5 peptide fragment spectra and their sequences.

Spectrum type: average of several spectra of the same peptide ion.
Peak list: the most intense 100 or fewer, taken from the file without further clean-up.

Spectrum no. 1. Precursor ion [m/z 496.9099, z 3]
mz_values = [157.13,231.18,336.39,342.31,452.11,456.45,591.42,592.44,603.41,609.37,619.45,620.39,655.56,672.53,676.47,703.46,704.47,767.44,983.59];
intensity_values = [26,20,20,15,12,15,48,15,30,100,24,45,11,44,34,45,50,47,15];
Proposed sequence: AAIHDTIM(ox)NFPDK - 90%
Formula: C65H101N17O21S; Calculated monoisotopic mass: 1487.7079 Da; Explained intensity: 49%
Annotated peaks: 620.39 is y5, 767.44 is y6, 609.37 is b6, 983.59 is b9, 342.31 is y3-NH3, 603.41 is y5-NH3, 704.47 is b7-H2O

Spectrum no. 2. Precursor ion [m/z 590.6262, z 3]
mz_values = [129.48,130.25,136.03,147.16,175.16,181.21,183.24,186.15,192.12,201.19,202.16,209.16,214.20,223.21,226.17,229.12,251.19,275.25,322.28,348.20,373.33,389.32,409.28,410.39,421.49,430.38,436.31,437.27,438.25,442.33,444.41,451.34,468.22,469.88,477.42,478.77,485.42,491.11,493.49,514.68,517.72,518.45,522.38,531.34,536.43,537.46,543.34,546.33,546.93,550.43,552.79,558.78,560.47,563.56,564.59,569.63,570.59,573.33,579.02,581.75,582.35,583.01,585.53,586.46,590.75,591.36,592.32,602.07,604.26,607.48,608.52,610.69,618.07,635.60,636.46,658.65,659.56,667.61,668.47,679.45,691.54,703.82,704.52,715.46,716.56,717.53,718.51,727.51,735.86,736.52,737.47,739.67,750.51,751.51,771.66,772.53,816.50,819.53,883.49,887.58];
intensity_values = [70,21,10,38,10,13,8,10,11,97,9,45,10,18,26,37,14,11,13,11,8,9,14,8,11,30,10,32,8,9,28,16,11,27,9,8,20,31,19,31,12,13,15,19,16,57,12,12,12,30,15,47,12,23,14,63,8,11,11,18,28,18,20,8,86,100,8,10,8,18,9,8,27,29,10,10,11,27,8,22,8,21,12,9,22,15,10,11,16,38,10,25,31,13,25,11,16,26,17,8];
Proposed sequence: DLAHIEAHM(ox)EAFNKK - 99%
Formula: C77H120N22O24S; Calculated monoisotopic mass: 1768.8567 Da; Explained intensity: 33%
Annotated peaks: 147.16 is y1, 275.25 is y2, 389.32 is y3, 536.43 is y4, 607.48 is y5, 736.52 is y6, 883.49 is y7, 442.33 is y7++, 546.33 is y9++, 667.61 is y11++, 491.11 is y12+++, 771.66 is y13++, 514.68 is y13+++, 229.12 is b2, 437.27 is b4, 550.43 is b5, 679.45 is b6, 750.51 is b7, 887.58 is b8, 444.41 is b8++, 582.35 is b10++, 618.07 is b11++, 691.54 is b12++, 201.19 is a2, 438.25 is b4 13C, 608.52 is y5 13C, 737.47 is y6 13C, 751.51 is b7 13C

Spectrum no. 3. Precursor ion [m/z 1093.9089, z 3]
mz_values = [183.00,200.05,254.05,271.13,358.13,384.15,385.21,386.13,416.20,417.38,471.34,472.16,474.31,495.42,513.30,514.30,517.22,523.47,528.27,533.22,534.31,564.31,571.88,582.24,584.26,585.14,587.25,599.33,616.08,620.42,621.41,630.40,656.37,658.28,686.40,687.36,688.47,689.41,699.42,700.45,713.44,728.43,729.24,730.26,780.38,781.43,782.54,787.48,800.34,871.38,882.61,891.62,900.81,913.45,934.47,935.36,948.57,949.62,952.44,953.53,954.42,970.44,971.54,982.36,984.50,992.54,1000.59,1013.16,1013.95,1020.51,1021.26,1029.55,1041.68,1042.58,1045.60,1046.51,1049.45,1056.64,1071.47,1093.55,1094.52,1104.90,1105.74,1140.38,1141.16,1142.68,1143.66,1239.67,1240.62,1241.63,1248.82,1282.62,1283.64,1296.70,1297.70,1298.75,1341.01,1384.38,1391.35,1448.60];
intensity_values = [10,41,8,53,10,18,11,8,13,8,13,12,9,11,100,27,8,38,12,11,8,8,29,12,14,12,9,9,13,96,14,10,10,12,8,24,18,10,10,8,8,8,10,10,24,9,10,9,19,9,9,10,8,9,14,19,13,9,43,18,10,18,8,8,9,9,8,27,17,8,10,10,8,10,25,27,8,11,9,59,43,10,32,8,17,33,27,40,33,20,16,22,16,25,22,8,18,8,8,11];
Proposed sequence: AQALSQGQSQ(deam)APSPPHAAAALGPPPPAPVAPPATK - 95%
Formula: C146H231N41O45; Calculated monoisotopic mass: 3278.7048 Da; Explained intensity: 49%
Annotated peaks: 416.20 is y4, 513.30 is y5, 584.26 is y6, 780.38 is y8, 948.57 is y10, 1045.60 is y11, 523.47 is y11++, 1142.68 is y12, 571.88 is y12++, 1239.67 is y13, 620.42 is y13++, 1296.70 is y14, 1013.16 is y22++, 1056.64 is y23++, 1248.82 is y27++, 200.05 is b2, 271.13 is b3, 384.15 is b4, 471.34 is b5, 599.33 is b6, 656.37 is b7, 871.38 is b9, 1000.59 is b10, 1071.47 is b11, 900.81 is b19++, 992.54 is b21++, 1021.26 is b22++, 1384.38 is b30++, 254.05 is b3-NH3, 582.24 is b6-NH3, 514.30 is y5 13C, 781.43 is y8 13C, 949.62 is y10 13C, 1143.66 is y12 13C, 1240.62 is y13 13C, 1297.70 is y14 13C

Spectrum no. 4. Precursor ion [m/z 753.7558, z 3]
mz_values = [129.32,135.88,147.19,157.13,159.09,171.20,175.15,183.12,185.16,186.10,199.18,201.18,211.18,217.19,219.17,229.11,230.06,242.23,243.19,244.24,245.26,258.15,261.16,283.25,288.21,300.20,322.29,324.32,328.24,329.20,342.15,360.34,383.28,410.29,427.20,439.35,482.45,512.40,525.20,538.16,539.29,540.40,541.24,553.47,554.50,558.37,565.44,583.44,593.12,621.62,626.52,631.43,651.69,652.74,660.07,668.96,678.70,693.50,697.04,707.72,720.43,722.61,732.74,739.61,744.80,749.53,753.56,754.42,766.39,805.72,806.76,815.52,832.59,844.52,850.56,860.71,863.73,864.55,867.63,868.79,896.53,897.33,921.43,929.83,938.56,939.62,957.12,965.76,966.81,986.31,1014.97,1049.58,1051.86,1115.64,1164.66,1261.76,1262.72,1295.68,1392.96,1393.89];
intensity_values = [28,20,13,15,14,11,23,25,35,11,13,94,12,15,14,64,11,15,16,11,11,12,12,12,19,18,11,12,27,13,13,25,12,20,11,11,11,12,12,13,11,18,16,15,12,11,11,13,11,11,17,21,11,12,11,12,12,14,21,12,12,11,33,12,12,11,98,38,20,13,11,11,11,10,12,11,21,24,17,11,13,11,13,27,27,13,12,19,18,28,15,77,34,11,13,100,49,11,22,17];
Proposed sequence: DLVLANGALMPLLAQLNEHVK - 99%
Formula: C101H171N27O29S; Calculated monoisotopic mass: 2258.2457 Da; Explained intensity: 31%
Annotated peaks: 147.19 is y1, 383.28 is y3, 938.56 is y8, 1051.86 is y9, 1164.66 is y10, 1261.76 is y11, 631.43 is y11++, 229.11 is b2, 328.24 is b3, 211.18 is b2-H2O, 201.18 is a2, 300.20 is a3, 512.40 is b5 or y4, 626.52 is y5 or b6, 697.04 is y12++ or b14++, 850.56 is b9-NH3 or y7-NH3, 867.63 is b9 or y7, 1392.96 is y12 or b14, 939.62 is y8 13C, 1262.72 is y11 13C

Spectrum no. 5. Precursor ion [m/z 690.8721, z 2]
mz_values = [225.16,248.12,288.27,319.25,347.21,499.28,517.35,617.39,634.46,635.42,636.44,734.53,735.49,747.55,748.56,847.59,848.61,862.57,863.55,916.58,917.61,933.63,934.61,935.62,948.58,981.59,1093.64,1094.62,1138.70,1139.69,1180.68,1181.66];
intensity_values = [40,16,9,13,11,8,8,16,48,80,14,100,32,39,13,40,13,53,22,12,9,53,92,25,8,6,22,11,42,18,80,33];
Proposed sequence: ELGFSIVATSGTAK - 90%
Formula: C61H101N15O21; Calculated monoisotopic mass: 1379.7296 Da; Explained intensity: 55%
Annotated peaks: 319.25 is y3, 635.42 is y7, 734.53 is y8, 847.59 is y9, 934.61 is y10, 1138.70 is y12, 916.58 is y10-H2O, 225.16 is b2-H2O, 517.35 is b5-NH3, 617.39 is y7-H2O or y13-H2O++, 636.44 is y7 13C, 735.49 is y8 13C, 848.61 is y9 13C, 935.62 is y10 13C, 1139.69 is y12 13C

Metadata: Taxon: Zea mays. Fragmentation method: HCD. MS2 resolution: low (0.5 m/z tolerance).